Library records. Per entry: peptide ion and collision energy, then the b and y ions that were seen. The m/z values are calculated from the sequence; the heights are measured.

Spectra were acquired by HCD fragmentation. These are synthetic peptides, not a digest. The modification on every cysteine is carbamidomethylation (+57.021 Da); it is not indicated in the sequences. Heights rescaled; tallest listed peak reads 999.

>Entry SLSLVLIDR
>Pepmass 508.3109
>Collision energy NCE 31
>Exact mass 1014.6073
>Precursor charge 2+
| m/z (Th) | relative abundance | assignment |
| ---: | ---: | ---: |
| 175.1190 | 160 | y1 |
| 201.1234 | 450 | b2 |
| 288.1554 | 180 | b3 |
| 290.1459 | 50 | y2 |
| 308.1949 | 20 | y5++ |
| 401.2395 | 40 | b4 |
| 403.2299 | 190 | y3 |
| 500.3079 | 20 | b5 |
| 516.3140 | 569 | y4 |
| 615.3824 | 579 | y5 |
| 728.4665 | 200 | y6 |
| 815.4985 | 999 | y7 |

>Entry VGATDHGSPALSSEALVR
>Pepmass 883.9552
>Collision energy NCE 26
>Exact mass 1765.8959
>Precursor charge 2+
| m/z (Th) | relative abundance | assignment |
| ---: | ---: | ---: |
| 175.1190 | 200 | y1 |
| 274.1874 | 50 | y2 |
| 387.2714 | 50 | y3 |
| 444.2089 | 70 | b5 |
| 458.3085 | 100 | y4 |
| 581.2678 | 450 | b6 |
| 638.2892 | 170 | b7 |
| 662.3544 | 789 | y13++ |
| 674.3832 | 100 | y6 |
| 690.8231 | 50 | b15++ |
| 719.8679 | 320 | y14++ |
| 725.3213 | 669 | b8 |
| 761.4152 | 190 | y7 |
| 770.3917 | 260 | y15++ |
| 796.8994 | 40 | b17++ |
| 805.9103 | 140 | y16++ |
| 834.4210 | 280 | y17++ |
| 874.4993 | 100 | y8 |
| 893.4112 | 70 | b10 |
| 1006.4952 | 160 | b11 |
| 1042.5891 | 999 | y10 |
| 1129.6212 | 300 | y11 |
| 1186.6426 | 869 | y12 |
| 1309.6019 | 100 | b14 |
| 1323.7015 | 200 | y13 |
| 1380.6390 | 50 | b15 |
| 1438.7285 | 80 | y14 |
| 1592.7915 | 120 | b17 |

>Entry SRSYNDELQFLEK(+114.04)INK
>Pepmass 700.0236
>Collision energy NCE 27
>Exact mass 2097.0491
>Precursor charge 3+
| m/z (Th) | relative abundance | assignment |
| ---: | ---: | ---: |
| 147.1128 | 90 | y1 |
| 261.1557 | 210 | y2 |
| 362.1565 | 60 | b6++ |
| 374.2398 | 110 | y3 |
| 426.6778 | 140 | b7++ |
| 429.7558 | 60 | y6++ |
| 483.2198 | 150 | b8++ |
| 494.2358 | 30 | b4 |
| 503.2900 | 140 | y7++ |
| 547.2491 | 140 | b9++ |
| 567.3193 | 70 | y8++ |
| 608.2787 | 70 | b5 |
| 616.3777 | 190 | y4 |
| 620.7833 | 150 | b10++ |
| 623.8613 | 40 | y9++ |
| 723.3057 | 210 | b6 |
| 745.4203 | 539 | y5 |
| 852.3483 | 999 | b7 |
| 858.5043 | 500 | y6 |
| 862.9155 | 30 | b13++ |
| 919.4576 | 60 | b14++ |
| 965.4323 | 529 | b8 |
| 976.4791 | 30 | b15++ |
| 1005.5728 | 719 | y7 |
| 1093.4908 | 450 | b9 |
| 1133.6313 | 200 | y8 |
| 1240.5593 | 180 | b10 |
| 1246.7155 | 40 | y9 |
| 1353.6433 | 40 | b11 |
| 1482.6859 | 40 | b12 |

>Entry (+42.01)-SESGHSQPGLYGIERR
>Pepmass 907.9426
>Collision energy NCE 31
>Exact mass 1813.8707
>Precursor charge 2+
| m/z (Th) | relative abundance | assignment |
| ---: | ---: | ---: |
| 130.0499 | 20 | b1 |
| 175.1190 | 809 | y1 |
| 331.2201 | 549 | y2 |
| 460.2627 | 40 | y3 |
| 540.2049 | 619 | b5 |
| 594.8278 | 50 | y10++ |
| 627.2369 | 529 | b6 |
| 630.3682 | 90 | y5 |
| 638.3439 | 90 | y11++ |
| 706.8733 | 230 | y12++ |
| 735.3840 | 160 | y13++ |
| 755.2955 | 549 | b7 |
| 778.9000 | 999 | y14++ |
| 793.4315 | 70 | y6 |
| 820.8868 | 80 | b15++ |
| 843.4213 | 190 | y15++ |
| 1022.4537 | 100 | b10 |
| 1060.5898 | 420 | y9 |
| 1185.5171 | 60 | b11 |
| 1188.6484 | 70 | y10 |
| 1242.5386 | 40 | b12 |
| 1275.6804 | 100 | y11 |
| 1355.6227 | 50 | b13 |
| 1484.6652 | 150 | b14 |
| 1640.7664 | 100 | b15 |

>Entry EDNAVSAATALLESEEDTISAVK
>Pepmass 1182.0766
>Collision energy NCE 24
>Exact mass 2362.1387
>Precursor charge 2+
| m/z (Th) | relative abundance | assignment |
| ---: | ---: | ---: |
| 317.2183 | 59 | y3 |
| 404.2504 | 294 | y4 |
| 430.1569 | 353 | b4 |
| 529.2253 | 294 | b5 |
| 758.3315 | 294 | b8 |
| 859.3792 | 59 | b9 |
| 862.4517 | 88 | y8 |
| 930.4163 | 118 | b10 |
| 991.4942 | 206 | y9 |
| 1043.5004 | 323 | b11 |
| 1078.5262 | 617 | y10 |
| 1156.5845 | 176 | b12 |
| 1207.5688 | 823 | y11 |
| 1320.6530 | 999 | y12 |
| 1433.7369 | 852 | y13 |
| 1504.7740 | 411 | y14 |
| 1605.8218 | 558 | y15 |
| 1676.8589 | 441 | y16 |
| 1747.8960 | 235 | y17 |
| 1834.9280 | 588 | y18 |
| 1933.9965 | 88 | y19 |

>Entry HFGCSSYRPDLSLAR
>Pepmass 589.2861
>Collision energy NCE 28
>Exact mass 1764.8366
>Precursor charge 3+
| m/z (Th) | relative abundance | assignment |
| ---: | ---: | ---: |
| 175.1190 | 70 | y1 |
| 285.1346 | 380 | b2 |
| 386.2216 | 10 | y7++ |
| 498.2112 | 50 | b8++ |
| 559.3562 | 110 | y5 |
| 604.2511 | 70 | b10++ |
| 632.8359 | 50 | y11++ |
| 676.2508 | 10 | b6 |
| 704.3091 | 20 | b12++ |
| 712.8512 | 80 | y12++ |
| 741.3619 | 999 | y13++ |
| 760.8512 | 20 | b13++ |
| 771.4359 | 60 | y7 |
| 796.3698 | 30 | b14++ |
| 814.8961 | 749 | y14++ |

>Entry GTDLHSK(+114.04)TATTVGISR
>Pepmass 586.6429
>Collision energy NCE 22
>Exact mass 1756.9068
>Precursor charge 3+
| m/z (Th) | relative abundance | assignment |
| ---: | ---: | ---: |
| 159.0764 | 80 | b2 |
| 175.1190 | 30 | y1 |
| 262.1510 | 60 | y2 |
| 266.1661 | 30 | y5++ |
| 274.1034 | 50 | b3 |
| 316.6899 | 40 | y6++ |
| 367.2138 | 70 | y7++ |
| 375.2350 | 110 | y3 |
| 387.1874 | 30 | b4 |
| 427.2118 | 110 | b7++ |
| 432.2565 | 999 | y4 |
| 453.2562 | 20 | y9++ |
| 477.7356 | 180 | b8++ |
| 513.2542 | 500 | b9++ |
| 524.2463 | 110 | b5 |
| 531.3250 | 569 | y5 |
| 563.7780 | 440 | b10++ |
| 611.2784 | 30 | b6 |
| 614.3018 | 350 | b11++ |
| 617.8411 | 80 | y11++ |
| 632.3726 | 589 | y6 |
| 663.8361 | 480 | b12++ |
| 686.3706 | 180 | y12++ |
| 692.3468 | 80 | b13++ |
| 733.4203 | 559 | y7 |
| 742.9126 | 80 | y13++ |
| 748.8888 | 40 | b14++ |
| 800.4261 | 260 | y14++ |
| 804.4574 | 190 | y8 |
| 853.4163 | 80 | b7 |
| 905.5051 | 100 | y9 |
| 954.4639 | 70 | b8 |
| 1025.5011 | 90 | b9 |
| 1126.5487 | 30 | b10 |

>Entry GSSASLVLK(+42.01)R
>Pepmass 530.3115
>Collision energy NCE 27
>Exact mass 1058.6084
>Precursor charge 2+
| m/z (Th) | relative abundance | assignment |
| ---: | ---: | ---: |
| 145.0608 | 40 | b2 |
| 175.1190 | 70 | y1 |
| 232.0928 | 50 | b3 |
| 303.1299 | 110 | b4 |
| 335.7342 | 10 | y5++ |
| 345.2245 | 100 | y2 |
| 379.2502 | 20 | y6++ |
| 390.1619 | 50 | b5 |
| 414.7687 | 10 | y7++ |
| 458.3085 | 380 | y3 |
| 501.8008 | 10 | y9++ |
| 557.3770 | 539 | y4 |
| 602.3144 | 30 | b7 |
| 670.4610 | 370 | y5 |
| 757.4930 | 999 | y6 |
| 828.5302 | 150 | y7 |
| 885.5040 | 10 | b9 |
| 915.5622 | 70 | y8 |